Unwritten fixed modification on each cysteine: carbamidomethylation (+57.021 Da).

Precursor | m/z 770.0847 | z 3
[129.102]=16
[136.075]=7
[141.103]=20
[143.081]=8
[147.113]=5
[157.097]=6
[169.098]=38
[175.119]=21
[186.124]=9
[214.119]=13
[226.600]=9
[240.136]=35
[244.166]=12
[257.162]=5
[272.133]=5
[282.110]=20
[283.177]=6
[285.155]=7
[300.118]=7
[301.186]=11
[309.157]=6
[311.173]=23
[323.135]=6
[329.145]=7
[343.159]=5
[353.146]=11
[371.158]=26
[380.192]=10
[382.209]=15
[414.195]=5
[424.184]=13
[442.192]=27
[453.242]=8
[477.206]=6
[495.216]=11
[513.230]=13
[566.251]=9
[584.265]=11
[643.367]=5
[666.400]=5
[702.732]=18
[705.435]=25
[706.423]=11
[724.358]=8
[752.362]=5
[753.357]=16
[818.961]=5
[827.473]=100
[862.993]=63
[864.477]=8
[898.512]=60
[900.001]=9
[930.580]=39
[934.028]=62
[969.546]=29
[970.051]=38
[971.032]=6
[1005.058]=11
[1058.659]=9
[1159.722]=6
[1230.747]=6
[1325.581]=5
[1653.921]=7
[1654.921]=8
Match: DSPAAAAAPD[-18.0106]GATATKPKPPPIGPK (prob. 0.80) or something unlisted (prob. 0.20)
Measured neutral mass: 2307.232 Da
Peaks accounted for: y1-H2O 129.102 | int(PA-CO) 141.103 | int(AA) 143.081 | y1 147.113 | int(PA) 169.098 | int(AAA) 214.119 | int(PAA) 240.136 | y2 244.166 | b3-H2O 282.110 | y3-H2O 283.177 | int(AAAA) 285.155 | b3 300.118 | y3 301.186 | int(PAAA) 311.173 | int(APD[-18.0106]G) 323.135 | a4 343.159 | b4-H2O 353.146 | b4 371.158 | int(PAAAA) 382.209 | a5 414.195 | b5-H2O 424.184 | b5 442.192 | int(PAAAAA) 453.242 | b6-H2O 495.216 | b6 513.230 | b7-H2O 566.251 | b7 584.265 | y13++ 666.400 | y23+++ 702.732 | y7 705.435 | a9 724.358 | b9 752.362 | y17-NH3++ 818.961 | y17++ 827.473 | y18++ 862.993 | y19++ 898.512 | y9 930.580 | y20++ 934.028 | y21++ 969.546 | y21++ isotope 970.051 | y22++ 1005.058 | y10 1058.659 | y11 1159.722 | y12 1230.747 | y17 1653.921 | y17 isotope 1654.921

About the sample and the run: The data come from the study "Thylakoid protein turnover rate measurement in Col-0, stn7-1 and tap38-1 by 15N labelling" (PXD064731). Sample species: Arabidopsis thaliana. Experimental condition: strain: Col-0; genotype: wild type; treatment: 15N metabolic labelling. Protease used: trypsin. Run on Orbitrap Exploris 240, fragmented with HCD.